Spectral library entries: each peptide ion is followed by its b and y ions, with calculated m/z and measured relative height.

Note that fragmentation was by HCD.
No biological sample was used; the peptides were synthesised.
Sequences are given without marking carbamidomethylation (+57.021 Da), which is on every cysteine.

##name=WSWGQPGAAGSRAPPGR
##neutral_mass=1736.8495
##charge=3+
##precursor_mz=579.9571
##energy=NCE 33
175.119 (6%) <y1>
274.119 (8%) <b2>
399.222 (2%) <y8^2>
426.246 (6%) <y4>
434.741 (3%) <y9^2>
460.198 (1%) <b3>
470.260 (1%) <y10^2>
497.283 (3%) <y5>
498.770 (6%) <y11^2>
547.297 (100%) <y12^2>
611.326 (12%) <y13^2>
639.837 (70%) <y14^2>
732.876 (50%) <y15^2>
776.392 (39%) <y16^2>
782.376 (1%) <b16^2>
1093.586 (2%) <y12>
$$$$

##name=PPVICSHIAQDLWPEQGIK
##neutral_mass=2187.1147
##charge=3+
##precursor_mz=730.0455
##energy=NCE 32
147.113 (25%) <y1>
260.197 (5%) <y2>
294.181 (7%) <b3>
317.218 (10%) <y3>
396.197 (55%) <b7^2>
445.277 (9%) <y4>
452.739 (9%) <b8^2>
488.258 (10%) <b9^2>
552.287 (5%) <b10^2>
609.800 (99%) <b11^2>
666.342 (35%) <b12^2>
671.372 (100%) <y6>
791.387 (42%) <b7>
857.452 (35%) <y7>
947.978 (5%) <y16^2>
970.536 (14%) <y8>
1046.038 (16%) <y18^2>
1284.658 (18%) <y11>
$$$$

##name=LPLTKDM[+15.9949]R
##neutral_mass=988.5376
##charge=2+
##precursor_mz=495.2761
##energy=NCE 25
175.119 (3%) <y1>
211.144 (13%) <b2>
322.154 (36%) <y2>
324.228 (4%) <b3>
390.208 (11%) <y6^2>
425.276 (3%) <b4>
437.181 (5%) <y3>
438.734 (100%) <y7^2>
553.371 (3%) <b5>
565.276 (5%) <y4>
666.324 (18%) <y5>
668.398 (29%) <b6>
779.408 (20%) <y6>
815.433 (1%) <b7>
876.461 (5%) <y7>
$$$$

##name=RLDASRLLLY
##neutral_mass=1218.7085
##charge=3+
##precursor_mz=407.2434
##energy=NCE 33
182.081 (72%) <y1>
270.192 (8%) <b2>
295.165 (18%) <y2>
350.198 (62%) <b6^2>
385.219 (12%) <b3>
406.741 (39%) <b7^2>
463.283 (100%) <b8^2>
519.825 (21%) <b9^2>
$$$$

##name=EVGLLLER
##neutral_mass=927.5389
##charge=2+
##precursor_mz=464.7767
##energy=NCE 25
175.119 (7%) <y1>
229.118 (12%) <b2>
265.668 (4%) <y4^2>
286.140 (5%) <b3>
304.162 (20%) <y2>
322.211 (2%) <y5^2>
350.721 (2%) <y6^2>
399.224 (3%) <b4>
400.255 (1%) <y7^2>
417.246 (61%) <y3>
512.308 (2%) <b5>
530.330 (100%) <y4>
643.414 (7%) <y5>
700.435 (88%) <y6>
799.504 (1%) <y7>
$$$$

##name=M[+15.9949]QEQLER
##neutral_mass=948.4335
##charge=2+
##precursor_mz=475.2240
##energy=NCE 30
175.119 (49%) <y1>
276.101 (32%) <b2>
304.162 (44%) <y2>
417.246 (37%) <y3>
545.304 (54%) <y4>
674.347 (100%) <y5>
802.405 (28%) <y6>
$$$$

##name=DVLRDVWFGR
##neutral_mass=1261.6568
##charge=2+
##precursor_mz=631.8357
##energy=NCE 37
175.119 (38%) <y1>
215.103 (26%) <b2>
232.140 (12%) <y2>
328.187 (4%) <b3>
379.209 (17%) <y3>
442.735 (2%) <b7^2>
468.246 (6%) <y7^2>
484.288 (15%) <b4>
516.269 (6%) <b8^2>
524.788 (11%) <y8^2>
565.288 (28%) <y4>
574.322 (100%) <y9^2>
599.315 (32%) <b5>
664.357 (48%) <y5>
698.383 (25%) <b6>
779.383 (46%) <y6>
884.462 (29%) <b7>
935.485 (1%) <y7>
1031.531 (37%) <b8>
1088.552 (9%) <b9>
$$$$

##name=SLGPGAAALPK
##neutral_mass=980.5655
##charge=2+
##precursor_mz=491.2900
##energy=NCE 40
147.113 (39%) <y1>
201.123 (48%) <b2>
244.166 (100%) <y2>
250.166 (2%) <y5^2>
258.145 (13%) <b3>
357.250 (18%) <y3>
362.721 (46%) <y8^2>
428.287 (9%) <y4>
483.256 (3%) <b6>
499.324 (19%) <y5>
570.361 (8%) <y6>
627.382 (54%) <y7>
724.435 (10%) <y8>
781.457 (23%) <y9>
$$$$

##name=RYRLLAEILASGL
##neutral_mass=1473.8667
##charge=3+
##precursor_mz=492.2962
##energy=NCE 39
132.102 (31%) <y1>
189.123 (22%) <y2>
238.640 (1%) <b3^2>
276.155 (4%) <y3>
295.182 (1%) <b4^2>
351.724 (1%) <b5^2>
387.243 (4%) <b6^2>
451.764 (100%) <b7^2>
460.277 (1%) <y5>
476.273 (1%) <b3>
508.306 (47%) <b8^2>
564.848 (40%) <b9^2>
573.361 (1%) <y6>
578.358 (1%) <y11^2>
600.367 (15%) <b10^2>
643.883 (5%) <b11^2>
672.393 (4%) <b12^2>
773.478 (1%) <b6>
902.521 (4%) <b7>
1015.605 (3%) <b8>
1128.689 (1%) <b9>
$$$$